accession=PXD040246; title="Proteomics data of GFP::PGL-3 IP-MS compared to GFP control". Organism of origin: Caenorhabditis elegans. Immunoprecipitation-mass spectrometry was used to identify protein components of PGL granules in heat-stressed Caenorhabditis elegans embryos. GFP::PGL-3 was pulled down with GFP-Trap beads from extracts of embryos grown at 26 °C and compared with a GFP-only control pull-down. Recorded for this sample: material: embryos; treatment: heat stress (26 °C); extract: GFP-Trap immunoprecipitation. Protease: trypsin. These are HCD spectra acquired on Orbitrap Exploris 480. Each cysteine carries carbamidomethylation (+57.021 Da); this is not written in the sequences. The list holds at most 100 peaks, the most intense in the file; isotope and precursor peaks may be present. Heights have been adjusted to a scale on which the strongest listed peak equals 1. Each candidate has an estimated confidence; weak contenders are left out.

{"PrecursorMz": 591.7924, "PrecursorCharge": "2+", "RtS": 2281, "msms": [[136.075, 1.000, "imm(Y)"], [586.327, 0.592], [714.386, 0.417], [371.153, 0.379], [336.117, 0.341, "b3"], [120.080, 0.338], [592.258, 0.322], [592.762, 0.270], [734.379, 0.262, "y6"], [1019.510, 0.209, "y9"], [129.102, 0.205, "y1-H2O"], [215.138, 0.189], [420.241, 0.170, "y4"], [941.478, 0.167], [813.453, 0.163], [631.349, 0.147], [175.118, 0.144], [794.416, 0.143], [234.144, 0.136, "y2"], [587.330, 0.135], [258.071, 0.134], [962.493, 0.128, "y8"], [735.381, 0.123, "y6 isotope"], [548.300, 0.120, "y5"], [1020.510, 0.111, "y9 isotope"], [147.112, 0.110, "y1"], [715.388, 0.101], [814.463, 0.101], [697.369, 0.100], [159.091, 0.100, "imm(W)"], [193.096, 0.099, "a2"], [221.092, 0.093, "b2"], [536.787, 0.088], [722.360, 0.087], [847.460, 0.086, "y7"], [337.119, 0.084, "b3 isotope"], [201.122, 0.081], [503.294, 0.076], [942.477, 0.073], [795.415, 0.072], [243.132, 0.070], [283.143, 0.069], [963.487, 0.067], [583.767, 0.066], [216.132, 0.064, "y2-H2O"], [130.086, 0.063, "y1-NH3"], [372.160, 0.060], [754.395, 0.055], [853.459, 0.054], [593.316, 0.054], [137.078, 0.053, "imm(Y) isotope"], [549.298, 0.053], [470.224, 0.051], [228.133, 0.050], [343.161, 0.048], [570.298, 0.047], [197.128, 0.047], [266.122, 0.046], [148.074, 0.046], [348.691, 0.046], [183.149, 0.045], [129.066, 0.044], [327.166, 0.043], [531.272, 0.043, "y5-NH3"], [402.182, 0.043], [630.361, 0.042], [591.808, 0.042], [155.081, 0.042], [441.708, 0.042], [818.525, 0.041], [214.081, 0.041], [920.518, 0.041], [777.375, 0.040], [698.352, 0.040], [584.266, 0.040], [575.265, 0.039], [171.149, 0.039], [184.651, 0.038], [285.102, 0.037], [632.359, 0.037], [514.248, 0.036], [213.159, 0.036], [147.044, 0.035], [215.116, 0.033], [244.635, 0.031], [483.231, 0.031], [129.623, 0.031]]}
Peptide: YGDLWQSVSK 99%
Molecular formula: C54H79N13O17; Calculated mass: 1181.5717 Da; Precursor mass error: -1.2 ppm; Backbone bonds with an ion: 8 of 9; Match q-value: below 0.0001; From protein: Pre-mRNA-processing factor 6 (prp-6, Q9GRZ2); Organism: Caenorhabditis elegans; Residues whose order the peaks leave open: S7-V8